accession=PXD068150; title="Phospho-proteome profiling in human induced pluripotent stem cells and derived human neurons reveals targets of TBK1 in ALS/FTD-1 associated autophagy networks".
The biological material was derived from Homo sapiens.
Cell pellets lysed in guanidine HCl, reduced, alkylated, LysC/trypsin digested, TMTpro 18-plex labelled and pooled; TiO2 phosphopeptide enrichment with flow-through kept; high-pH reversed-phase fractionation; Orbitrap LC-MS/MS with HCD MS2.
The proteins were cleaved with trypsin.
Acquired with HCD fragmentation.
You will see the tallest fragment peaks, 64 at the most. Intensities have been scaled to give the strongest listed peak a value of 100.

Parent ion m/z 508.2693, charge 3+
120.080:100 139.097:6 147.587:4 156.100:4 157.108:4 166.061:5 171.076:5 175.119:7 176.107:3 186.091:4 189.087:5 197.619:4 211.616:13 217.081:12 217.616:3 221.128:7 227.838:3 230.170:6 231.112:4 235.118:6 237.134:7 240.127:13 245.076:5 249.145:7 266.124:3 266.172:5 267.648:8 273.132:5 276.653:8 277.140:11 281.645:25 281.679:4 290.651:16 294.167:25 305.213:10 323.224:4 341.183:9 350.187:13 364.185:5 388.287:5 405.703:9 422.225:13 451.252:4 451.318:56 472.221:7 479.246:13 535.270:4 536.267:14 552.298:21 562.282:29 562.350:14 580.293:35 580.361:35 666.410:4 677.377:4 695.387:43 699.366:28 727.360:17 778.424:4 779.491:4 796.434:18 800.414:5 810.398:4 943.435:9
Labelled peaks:
m/z 120.08: F immonium
m/z 147.59: b2²⁺
m/z 189.09: internal TD-CO
m/z 211.62: b3²⁺
m/z 217.08: internal TD
m/z 240.13: b4²⁺
m/z 245.08: internal DE
m/z 266.12: internal HQ
m/z 266.17: a2
m/z 277.14: b2-NH3
m/z 281.65: b5-H2O²⁺
m/z 281.68: y2-H2O²⁺
m/z 290.65: b5²⁺
m/z 294.17: b2
m/z 305.21: cleaved tag
m/z 364.19: b6²⁺
m/z 405.70: b7-H2O²⁺
m/z 422.23: b3
m/z 451.25: a4
m/z 451.32: y1
m/z 472.22: b8²⁺
m/z 479.25: b4
m/z 552.30: a5
m/z 562.28: b5-H2O
m/z 562.35: y2-H2O
m/z 580.29: b5
m/z 580.36: y2
m/z 677.38: y3-H2O
m/z 695.39: y3
m/z 699.37: a6
m/z 727.36: b6
m/z 778.42: y4-H2O
m/z 796.43: y4
m/z 810.40: b7-H2O
m/z 943.44: b8
Interpretation: RHQGTFTDEK[TMTpro]
Conf.: 0.99
Modified residues: a TMTpro tag on K10
Error: +0.0 ppm
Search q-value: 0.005
Taxon: Homo sapiens
Precursor neutral mass: 1521.786 Da